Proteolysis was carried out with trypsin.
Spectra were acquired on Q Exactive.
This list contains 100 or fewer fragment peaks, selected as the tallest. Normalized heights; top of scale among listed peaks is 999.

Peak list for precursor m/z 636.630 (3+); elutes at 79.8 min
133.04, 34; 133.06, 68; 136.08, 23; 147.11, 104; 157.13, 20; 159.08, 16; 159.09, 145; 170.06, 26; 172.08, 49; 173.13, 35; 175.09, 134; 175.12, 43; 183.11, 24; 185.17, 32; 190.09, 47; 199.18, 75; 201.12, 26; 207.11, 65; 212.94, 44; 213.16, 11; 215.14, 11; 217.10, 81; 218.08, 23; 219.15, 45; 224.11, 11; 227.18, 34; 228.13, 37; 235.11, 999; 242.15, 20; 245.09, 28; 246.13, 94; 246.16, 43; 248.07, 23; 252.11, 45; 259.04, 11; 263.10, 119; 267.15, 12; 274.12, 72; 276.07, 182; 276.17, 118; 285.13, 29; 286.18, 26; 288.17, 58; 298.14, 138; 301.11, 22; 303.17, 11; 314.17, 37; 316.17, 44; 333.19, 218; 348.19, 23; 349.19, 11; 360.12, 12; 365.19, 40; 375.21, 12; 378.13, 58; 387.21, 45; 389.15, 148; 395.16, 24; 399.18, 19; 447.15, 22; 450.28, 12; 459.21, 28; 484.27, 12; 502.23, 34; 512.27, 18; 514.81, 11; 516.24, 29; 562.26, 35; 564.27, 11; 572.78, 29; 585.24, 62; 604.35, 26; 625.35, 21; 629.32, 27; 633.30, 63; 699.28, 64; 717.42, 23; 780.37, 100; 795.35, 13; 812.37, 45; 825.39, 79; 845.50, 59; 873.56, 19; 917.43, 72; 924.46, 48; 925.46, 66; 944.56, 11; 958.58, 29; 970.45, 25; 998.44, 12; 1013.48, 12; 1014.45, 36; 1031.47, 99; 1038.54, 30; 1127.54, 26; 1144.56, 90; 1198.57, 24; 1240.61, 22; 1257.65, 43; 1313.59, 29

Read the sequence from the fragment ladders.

The 3+ precursor at m/z 636.630 corresponds to a neutral mass of 1906.868 Da.

y series (read from the C-terminus; start 19.018, water plus a proton):
y1 147.11: +128.09 = K
y2 333.19: +186.08 = W
y4 562.26: +229.07 = a gap consistent with D + N
y5 633.30: +71.04 = A
y6 780.37: +147.07 = F
y7 917.43: +137.06 = H
y8 1031.47: +114.04 = N
y9 1144.56: +113.09 = L/I
y10 1257.65: +113.09 = L/I
Mass difference, last y ion to MH+: 650.23 = a stretch that the mass alone does not identify

b ions read from the N-terminal end; the starting point is a proton (1.007):
b2 263.10: +262.09 = a gap consistent with D + F, or M + M
b3 378.13: +115.03 = D

Joining the ladders at b 378.13 and y 1257.65: 273.10 = a gap consistent with C(+57.02) + L/I, or S + W

These singly charged ions give only part of the sequence: {262.09}D{273.10}LLNHFA{229.07}WK. Each L may be isoleucine.

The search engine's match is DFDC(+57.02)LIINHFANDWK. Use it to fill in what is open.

- DF: calculated 262.095, observed 262.09
- C(+57.02)L: calculated 273.115, observed 273.10
- ND: calculated 229.070, observed 229.07
Total: 1906.867 Da calculated, 1906.868 Da from the precursor.

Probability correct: 0.99
Peak labels: imm C(cam) (133.04), y(1) (147.11), imm W (159.09), int LI-CO (199.18), int NH-CO (224.11), int LI (227.18), int IN (228.13), a(2) (235.11), b(2)-H2O (245.09), int C(+57.02)L-CO (246.13), int DC(+57.02)-CO (248.07), int NH (252.11), b(2) (263.10), int C(+57.02)L (274.12), int DC(+57.02) (276.07), int HF (285.13), int AND (301.11), y(2)-NH3 (316.17), y(2) (333.19), b(3)-H2O (360.12), int INH (365.19), b(3) (378.13), int C(+57.02)LI (387.21), int DC(+57.02)L (389.15), int NHF (399.18), y(7)++ (459.21), int DC(+57.02)LI (502.23), y(8)++ (516.24), y(4) (562.26), y(9)-NH3++ (564.27), y(9)++ (572.78), y(10)++ (629.32), y(5) (633.30), y(6) (780.37), y(7) (917.43), y(8)-NH3 (1014.45), y(8) (1031.47), y(9)-NH3 (1127.54), y(9) (1144.56), y(10)-NH3 (1240.61), y(10) (1257.65)